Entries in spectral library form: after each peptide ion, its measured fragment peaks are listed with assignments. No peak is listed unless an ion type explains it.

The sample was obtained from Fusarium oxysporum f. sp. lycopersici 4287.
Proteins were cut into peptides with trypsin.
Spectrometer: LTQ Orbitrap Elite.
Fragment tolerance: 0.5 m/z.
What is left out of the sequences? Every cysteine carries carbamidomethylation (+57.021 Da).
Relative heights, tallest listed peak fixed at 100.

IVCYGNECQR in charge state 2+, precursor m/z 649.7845
[136.1,9] "imm Y"
[175.1,14] "y1"
[185.2,100] "a2"
[213.2,30] "b2"
[303.2,6] "y2"
[463.3,18] "y3"
[592.4,22] "y4"
[706.3,23] "y5"
[763.5,87] "y6"
[764.3,15] "y6 isotope"
[909.4,3] "y7-NH3"
[926.5,83] "y7"
[927.5,23] "y7 isotope"
[996.6,4] "b8"
[1069.5,5] "y8-NH3"
[1070.3,4] "y8-NH3 isotope"
[1086.5,97] "y8"
[1087.5,50] "y8 isotope"
[1185.6,9] "y9"
[1186.7,5] "y9 isotope"
Chance of being right: 99%